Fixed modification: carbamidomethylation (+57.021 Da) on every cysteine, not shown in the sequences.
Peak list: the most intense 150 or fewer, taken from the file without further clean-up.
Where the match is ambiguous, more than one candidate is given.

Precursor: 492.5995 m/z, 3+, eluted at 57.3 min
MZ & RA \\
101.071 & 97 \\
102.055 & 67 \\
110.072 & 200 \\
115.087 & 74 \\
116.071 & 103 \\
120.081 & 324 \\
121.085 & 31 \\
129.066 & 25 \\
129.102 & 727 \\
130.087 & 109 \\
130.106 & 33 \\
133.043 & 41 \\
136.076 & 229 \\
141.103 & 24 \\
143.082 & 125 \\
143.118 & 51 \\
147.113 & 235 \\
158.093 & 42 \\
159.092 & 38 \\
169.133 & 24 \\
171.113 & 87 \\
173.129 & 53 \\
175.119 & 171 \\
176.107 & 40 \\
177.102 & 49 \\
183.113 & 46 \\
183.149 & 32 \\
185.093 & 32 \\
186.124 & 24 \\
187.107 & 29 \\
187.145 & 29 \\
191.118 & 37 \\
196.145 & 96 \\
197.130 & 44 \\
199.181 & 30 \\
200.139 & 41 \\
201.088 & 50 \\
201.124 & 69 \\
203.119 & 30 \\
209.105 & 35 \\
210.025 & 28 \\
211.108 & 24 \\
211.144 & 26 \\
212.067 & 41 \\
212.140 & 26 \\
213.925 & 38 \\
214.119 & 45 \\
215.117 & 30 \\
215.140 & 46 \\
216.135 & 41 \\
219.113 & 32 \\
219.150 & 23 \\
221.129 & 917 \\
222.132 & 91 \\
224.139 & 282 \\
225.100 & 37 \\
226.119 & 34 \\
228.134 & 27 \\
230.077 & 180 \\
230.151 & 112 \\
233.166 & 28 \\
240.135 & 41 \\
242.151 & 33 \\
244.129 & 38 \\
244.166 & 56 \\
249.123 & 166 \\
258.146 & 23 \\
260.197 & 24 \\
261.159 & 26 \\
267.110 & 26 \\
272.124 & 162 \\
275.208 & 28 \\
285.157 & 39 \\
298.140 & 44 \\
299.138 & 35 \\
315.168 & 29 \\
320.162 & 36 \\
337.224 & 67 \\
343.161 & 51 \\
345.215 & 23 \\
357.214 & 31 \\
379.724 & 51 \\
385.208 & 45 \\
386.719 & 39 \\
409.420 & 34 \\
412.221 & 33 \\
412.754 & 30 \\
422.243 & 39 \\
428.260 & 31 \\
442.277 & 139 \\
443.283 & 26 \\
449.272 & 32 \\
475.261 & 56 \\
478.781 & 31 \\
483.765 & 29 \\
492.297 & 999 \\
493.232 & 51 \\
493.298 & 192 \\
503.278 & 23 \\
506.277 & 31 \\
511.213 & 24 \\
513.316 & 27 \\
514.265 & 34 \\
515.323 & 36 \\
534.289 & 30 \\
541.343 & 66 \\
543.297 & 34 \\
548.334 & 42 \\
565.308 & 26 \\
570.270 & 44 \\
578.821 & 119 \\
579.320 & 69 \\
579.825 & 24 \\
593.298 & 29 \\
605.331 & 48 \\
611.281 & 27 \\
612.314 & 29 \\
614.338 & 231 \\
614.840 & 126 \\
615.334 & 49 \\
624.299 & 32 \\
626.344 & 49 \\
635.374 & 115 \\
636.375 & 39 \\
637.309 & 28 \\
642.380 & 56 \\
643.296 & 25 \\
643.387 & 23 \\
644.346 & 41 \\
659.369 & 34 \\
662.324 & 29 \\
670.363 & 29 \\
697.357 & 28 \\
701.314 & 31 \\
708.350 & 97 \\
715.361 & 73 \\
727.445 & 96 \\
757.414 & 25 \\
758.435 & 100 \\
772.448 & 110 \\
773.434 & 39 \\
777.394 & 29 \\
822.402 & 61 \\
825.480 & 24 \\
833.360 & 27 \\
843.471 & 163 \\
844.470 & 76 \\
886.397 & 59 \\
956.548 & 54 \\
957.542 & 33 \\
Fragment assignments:
m/z 147.113: y1 +K
m/z 275.208: y2 +K
m/z 449.272: y4 +SS
m/z 548.334: y5 +V
m/z 635.374: y6 +S
m/z 386.719: y7++ +H
m/z 843.471: y8 +A
m/z 422.243: y8++
m/z 956.548: y9 +I
m/z 478.781: y9++
m/z 543.297: y10++ +E
m/z 578.821: y11++ +A
m/z 614.338: y12++ +A
m/z 249.123: b2 +TF
m/z 320.162: b3 +A
m/z 514.265: b10++
m/z 129.102: y1-H2O
m/z 130.087: y1-NH3
m/z 345.215: y3-NH3
m/z 216.135: y4-H2O++
m/z 534.289: y10-H2O++
m/z 605.331: y12-H2O++
m/z 221.129: a2
m/z 272.124: AAE internal
m/z 385.208: AAEI internal
m/z 102.055: imm. E
m/z 110.072: imm. H
m/z 120.081: imm. F
m/z 121.085: imm. F iso1
m/z 130.106: y1-H2O iso1
m/z 222.132: a2 iso1
m/z 579.320: y11++ iso1
m/z 579.825: y11++ iso2
m/z 614.840: y12++ iso1
m/z 636.375: y6 iso1
m/z 844.470: y8 iso1
Top hit: TFAAEIAHSVSSKK [secure]
Elemental formula: C65H106N18O21; Theoretical neutral mass: 1474.7780 Da; Precursor error: -0.9 ppm; Share of listed intensity explained: 40%; From protein: 60S ribosomal protein L32 (DPMN_000925, A0A9D4MJ77); Order not shown by the fragments: T1-F2

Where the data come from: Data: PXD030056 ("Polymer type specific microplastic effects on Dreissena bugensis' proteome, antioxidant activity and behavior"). The sample analysed here came from Dreissena rostriformis bugensis. The sample: material: digestive gland. The protein sample was treated with trypsin for digestion. Which instrument? Q Exactive HF-X.